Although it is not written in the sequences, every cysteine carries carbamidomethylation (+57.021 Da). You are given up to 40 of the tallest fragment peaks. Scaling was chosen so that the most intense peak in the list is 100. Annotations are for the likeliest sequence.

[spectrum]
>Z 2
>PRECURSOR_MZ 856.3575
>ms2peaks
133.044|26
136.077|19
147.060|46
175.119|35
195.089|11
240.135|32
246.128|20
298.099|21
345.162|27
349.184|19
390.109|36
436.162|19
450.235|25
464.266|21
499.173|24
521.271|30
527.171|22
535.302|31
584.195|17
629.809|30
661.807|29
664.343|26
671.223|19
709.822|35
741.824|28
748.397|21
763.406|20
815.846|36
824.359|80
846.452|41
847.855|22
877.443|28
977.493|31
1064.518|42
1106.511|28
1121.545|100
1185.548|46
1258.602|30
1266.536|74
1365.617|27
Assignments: y1+ +R 175.119, y4+ +FAA 464.266, y5+ +A 535.302, y6+ +E 664.343, y7+ +V 763.406, y11+ 1185.548, y12++ +H 661.807, y13++ +C 741.824, b3+ +NDC 390.109, b4+ +H 527.171, b5+ +G 584.195, b6+ +S 671.223, y8-NH3+ 877.443, y9-CH4SO+ 977.493, y11-CH4SO+ 1121.545, y12-CH4SO+ 1258.602, y12-CH4SO++ 629.809, y13-CH4SO++ 709.822, a4+ 499.173, precursor-CH4SO++ 824.359, precursor-NH3++ 847.855, C(cam) immonium 133.044
Top candidate: NDCHGSM(ox)MVEAFAAR 0.50; or NDCHGSMM(ox)VEAFAAR 0.50
The site of the modification is ambiguous.
Species: Arabidopsis thaliana

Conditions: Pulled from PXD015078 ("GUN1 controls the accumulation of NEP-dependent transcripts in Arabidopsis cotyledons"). Source organism: Arabidopsis thaliana. Conditions of this sample: strain: Col-0; genotype: wild type; material: seedlings (cotyledons); treatment: lincomycin; time: 6 days after sowing; extract: soluble protein fraction. Peptides were generated by digestion with trypsin. Analysis was carried out on Q Exactive.